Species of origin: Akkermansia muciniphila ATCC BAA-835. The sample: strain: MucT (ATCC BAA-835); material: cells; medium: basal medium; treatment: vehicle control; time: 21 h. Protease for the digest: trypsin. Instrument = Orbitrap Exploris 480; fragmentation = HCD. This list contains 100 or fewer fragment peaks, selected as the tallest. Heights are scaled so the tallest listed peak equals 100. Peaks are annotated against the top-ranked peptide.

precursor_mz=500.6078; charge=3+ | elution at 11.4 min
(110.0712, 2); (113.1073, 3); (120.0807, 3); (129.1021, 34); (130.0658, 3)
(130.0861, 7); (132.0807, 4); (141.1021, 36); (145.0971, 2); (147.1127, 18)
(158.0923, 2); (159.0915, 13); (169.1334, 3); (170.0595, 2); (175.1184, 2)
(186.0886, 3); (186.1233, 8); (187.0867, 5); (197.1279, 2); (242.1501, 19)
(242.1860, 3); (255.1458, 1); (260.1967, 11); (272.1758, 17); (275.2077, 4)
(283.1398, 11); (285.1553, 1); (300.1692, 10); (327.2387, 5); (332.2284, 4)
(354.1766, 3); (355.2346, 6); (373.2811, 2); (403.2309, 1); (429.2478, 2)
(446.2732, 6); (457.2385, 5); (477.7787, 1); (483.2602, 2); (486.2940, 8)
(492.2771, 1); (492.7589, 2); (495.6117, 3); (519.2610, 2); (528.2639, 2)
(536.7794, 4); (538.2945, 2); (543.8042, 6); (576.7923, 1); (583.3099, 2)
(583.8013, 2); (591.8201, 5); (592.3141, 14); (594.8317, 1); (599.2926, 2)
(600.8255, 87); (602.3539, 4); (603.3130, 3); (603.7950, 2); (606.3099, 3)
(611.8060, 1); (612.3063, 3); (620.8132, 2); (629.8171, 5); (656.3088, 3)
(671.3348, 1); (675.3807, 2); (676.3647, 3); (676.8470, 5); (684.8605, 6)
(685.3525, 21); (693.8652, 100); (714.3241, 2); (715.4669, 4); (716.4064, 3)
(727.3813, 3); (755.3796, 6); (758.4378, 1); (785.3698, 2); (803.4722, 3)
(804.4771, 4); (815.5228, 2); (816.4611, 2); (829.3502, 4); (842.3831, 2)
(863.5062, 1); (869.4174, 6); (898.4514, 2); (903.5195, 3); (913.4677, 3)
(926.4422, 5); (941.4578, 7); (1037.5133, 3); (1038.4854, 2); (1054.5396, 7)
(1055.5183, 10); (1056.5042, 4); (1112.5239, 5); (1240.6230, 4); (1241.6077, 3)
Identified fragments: y_1 (147.1127); y_2 (275.2077); y_3 (332.2284); y_4 (446.2732); y_6 (602.3539); y_7 (716.4064); y_9^2 (486.2940); y_10^2 (543.8042); y_11^2 (600.8255); y_12^2 (693.8652); b_2 (300.1692); b_7 (898.4514); b_9 (1054.5396); y_1-18 (129.1021); y_1-17 (130.0861); y_4-17 (429.2478); y_9-17^2 (477.7787); y_11-18^2 (591.8201); y_11-17^2 (592.3141); y_12-18^2 (684.8605); b_9-17 (1037.5133); b_9-17^2 (519.2610); a_2 (272.1758); int(GK) (186.1233); Imm-W (159.0915)
Best hit: IWNDRVNGVNGKK
Confidence: 99%
Modified residues: none
Error: +0.7 ppm
Explained intensity: 55%
Protein: DUF3313 domain-containing protein (Amuc_2147, B2UPS7)
Species: Akkermansia muciniphila
Precursor neutral mass: 1498.802 Da
Residues the ladder does not order: R5-V6, G8-V9